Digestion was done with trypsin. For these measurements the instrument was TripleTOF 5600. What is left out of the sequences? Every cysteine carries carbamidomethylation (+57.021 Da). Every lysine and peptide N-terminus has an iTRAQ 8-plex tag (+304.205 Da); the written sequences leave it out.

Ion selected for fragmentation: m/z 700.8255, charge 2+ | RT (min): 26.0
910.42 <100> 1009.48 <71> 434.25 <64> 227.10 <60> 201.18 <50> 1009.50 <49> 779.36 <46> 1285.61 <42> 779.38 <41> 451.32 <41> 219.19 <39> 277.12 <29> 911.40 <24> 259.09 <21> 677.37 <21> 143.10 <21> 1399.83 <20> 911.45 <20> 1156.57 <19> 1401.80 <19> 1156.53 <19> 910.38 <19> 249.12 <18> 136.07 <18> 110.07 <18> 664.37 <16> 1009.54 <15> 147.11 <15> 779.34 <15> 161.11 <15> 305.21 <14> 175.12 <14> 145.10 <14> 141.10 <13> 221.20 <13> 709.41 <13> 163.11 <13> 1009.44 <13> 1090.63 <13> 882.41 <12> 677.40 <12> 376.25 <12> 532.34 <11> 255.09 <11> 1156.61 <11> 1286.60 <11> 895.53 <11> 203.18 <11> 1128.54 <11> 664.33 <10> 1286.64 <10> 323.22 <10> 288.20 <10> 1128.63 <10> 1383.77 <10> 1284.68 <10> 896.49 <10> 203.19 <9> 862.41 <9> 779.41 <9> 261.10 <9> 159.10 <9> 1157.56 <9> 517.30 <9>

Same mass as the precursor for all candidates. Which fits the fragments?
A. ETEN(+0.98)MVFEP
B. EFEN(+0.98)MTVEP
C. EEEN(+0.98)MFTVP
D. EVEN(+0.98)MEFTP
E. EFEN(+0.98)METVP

Candidate A, ETEN(+0.98)MVFEP.

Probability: 0.95
Peak annotations: b5 = 910.42, b6 = 1009.48, b1 = 434.25, y2-H2O = 227.10, b4 = 779.36, b8 = 1285.61, b7 = 1156.53, a5 = 882.41, a7 = 1128.54, b2-H2O = 517.30